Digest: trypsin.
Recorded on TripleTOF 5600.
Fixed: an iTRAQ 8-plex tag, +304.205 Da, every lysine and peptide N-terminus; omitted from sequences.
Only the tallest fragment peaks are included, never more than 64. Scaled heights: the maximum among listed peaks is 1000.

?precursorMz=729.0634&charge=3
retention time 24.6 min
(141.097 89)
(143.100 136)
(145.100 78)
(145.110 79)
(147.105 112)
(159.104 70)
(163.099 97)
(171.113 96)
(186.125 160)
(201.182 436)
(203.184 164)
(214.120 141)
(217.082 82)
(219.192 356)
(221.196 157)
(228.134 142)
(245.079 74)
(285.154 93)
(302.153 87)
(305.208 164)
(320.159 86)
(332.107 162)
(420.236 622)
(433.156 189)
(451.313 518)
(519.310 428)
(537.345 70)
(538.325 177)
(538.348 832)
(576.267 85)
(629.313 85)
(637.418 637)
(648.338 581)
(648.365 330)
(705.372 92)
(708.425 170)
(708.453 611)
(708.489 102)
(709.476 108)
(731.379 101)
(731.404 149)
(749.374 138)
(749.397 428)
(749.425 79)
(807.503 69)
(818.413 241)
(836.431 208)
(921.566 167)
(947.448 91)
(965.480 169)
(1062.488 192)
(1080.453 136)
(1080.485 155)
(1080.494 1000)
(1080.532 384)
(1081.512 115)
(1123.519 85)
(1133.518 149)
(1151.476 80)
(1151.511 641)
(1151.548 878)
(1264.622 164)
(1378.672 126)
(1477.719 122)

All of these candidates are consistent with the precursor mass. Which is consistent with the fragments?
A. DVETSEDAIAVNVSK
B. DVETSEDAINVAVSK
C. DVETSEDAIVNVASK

DVETSEDAINVAVSK, option B.

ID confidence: 99%
Fragment ions: {"y1": 451.313, "y2": 538.348, "y3": 637.418, "y4": 708.453, "y6": 921.566, "b1": 420.236, "b2": 519.310, "b3": 648.338, "b4": 749.397, "b5": 836.431, "b6": 965.480, "b7": 1080.494, "b8": 1151.548, "b9": 1264.622, "b10": 1378.672, "b11": 1477.719, "b4-H2O": 731.379, "b5-H2O": 818.413, "b6-H2O": 947.448, "b7-H2O": 1062.488, "b8-H2O": 1133.518, "internal VA": 171.113, "internal NV-CO": 186.125, "internal NV": 214.120, "internal SE": 217.082, "internal IN": 228.134, "internal NVA": 285.154, "internal SED": 332.107, "internal TSED": 433.156}